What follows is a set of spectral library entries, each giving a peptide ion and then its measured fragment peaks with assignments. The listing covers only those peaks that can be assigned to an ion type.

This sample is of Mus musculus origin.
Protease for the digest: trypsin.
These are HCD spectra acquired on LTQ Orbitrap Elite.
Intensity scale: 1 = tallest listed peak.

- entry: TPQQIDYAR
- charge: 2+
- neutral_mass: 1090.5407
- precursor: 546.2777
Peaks
136.075 : 0.83 "immonium Y"
171.113 : 0.20 "a2"
175.119 : 0.12 "y1"
199.108 : 0.13 "b2"
226.119 : 0.15 "PQ internal"
246.155 : 0.15 "y2"
251.102 : 0.36 "DY-28 internal"
279.098 : 0.64 "DY internal"
409.219 : 0.29 "y3"
438.222 : 0.51 "y7-18(2+)"
455.226 : 0.11 "b4"
487.242 : 0.15 "y8-17(2+)"
495.755 : 1.00 "y8(2+)"
524.249 : 0.31 "y4"
537.270 : 0.24 "p-18(2+)"
637.331 : 0.28 "y5"
748.366 : 0.08 "y6-17"
765.390 : 0.44 "y6"
893.447 : 0.26 "y7"
Probability: 99%

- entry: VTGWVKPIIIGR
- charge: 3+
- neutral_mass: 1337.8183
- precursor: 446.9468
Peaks
159.092 : 0.09 "immonium W"
173.129 : 0.40 "a2"
175.119 : 0.05 "y1"
183.113 : 0.04 "b2-18"
201.123 : 0.61 "b2"
232.141 : 0.07 "y2"
240.134 : 0.04 "b3-18"
334.726 : 0.09 "y6(2+)"
343.177 : 0.06 "GWV internal"
345.156 : 0.12 "TGW internal"
345.225 : 0.15 "y3"
398.775 : 0.17 "y7(2+)"
416.231 : 0.05 "a4"
426.216 : 0.02 "b4-18"
444.225 : 0.07 "b4"
458.309 : 0.13 "y4"
541.350 : 0.08 "y9(2+)"
543.293 : 0.03 "b5"
569.859 : 0.81 "y10(2+)"
571.397 : 0.05 "y5"
611.379 : 0.04 "y11-18(2+)"
611.880 : 0.04 "y11-18(2+) iso1"
620.383 : 0.69 "y11(2+)"
668.445 : 1.00 "y6"
796.540 : 0.28 "y7"
881.525 : 0.03 "b8"
895.605 : 0.08 "y8"
Probability: 99%

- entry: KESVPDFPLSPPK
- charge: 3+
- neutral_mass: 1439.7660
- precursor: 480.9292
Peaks
129.102 : 0.27 "y1-18"
147.112 : 0.26 "y1"
244.164 : 0.34 "y2"
319.698 : 1.00 "y6(2+)"
341.218 : 0.67 "y3"
428.248 : 0.40 "y4"
541.341 : 0.30 "y5"
638.386 : 0.87 "y6"
656.324 : 0.98 "b6"
803.385 : 0.31 "b7"
Probability: 99%

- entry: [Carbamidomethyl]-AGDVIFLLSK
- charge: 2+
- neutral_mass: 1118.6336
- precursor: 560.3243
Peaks
147.113 : 0.19 "y1"
158.092 : 0.26 "a2"
186.087 : 0.69 "b2"
234.146 : 0.22 "y2"
301.115 : 0.68 "b3"
400.182 : 0.65 "b4"
607.380 : 0.95 "y5"
720.466 : 1.00 "y6"
819.538 : 0.35 "y7"
934.560 : 0.81 "y8"
991.578 : 0.48 "y9"
Probability: 85%